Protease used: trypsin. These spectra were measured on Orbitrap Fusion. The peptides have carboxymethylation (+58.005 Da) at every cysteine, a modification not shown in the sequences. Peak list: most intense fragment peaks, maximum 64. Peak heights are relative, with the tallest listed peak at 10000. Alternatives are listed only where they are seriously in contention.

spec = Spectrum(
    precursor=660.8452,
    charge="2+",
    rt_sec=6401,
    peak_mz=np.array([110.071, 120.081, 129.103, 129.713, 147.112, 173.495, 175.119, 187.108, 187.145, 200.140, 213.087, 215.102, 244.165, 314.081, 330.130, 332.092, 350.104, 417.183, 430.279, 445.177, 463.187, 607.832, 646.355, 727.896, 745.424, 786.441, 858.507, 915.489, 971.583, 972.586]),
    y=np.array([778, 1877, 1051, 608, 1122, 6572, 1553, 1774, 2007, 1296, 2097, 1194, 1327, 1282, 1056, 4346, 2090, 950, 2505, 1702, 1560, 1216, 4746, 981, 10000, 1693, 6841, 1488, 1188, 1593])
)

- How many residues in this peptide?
  It contains 12 residues.

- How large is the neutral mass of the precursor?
  It comes to 1319.676 Da, via (m/z − 1.00728) × 2.

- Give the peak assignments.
  175.119	y1
332.092	b3-H2O
350.104	b3
430.279	y4
445.177	b4-H2O
463.187	b4
646.355	y6
745.424	y7
858.507	y8
971.583	y9

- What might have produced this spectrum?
  CSTLIVTDLAAR, probability 0.99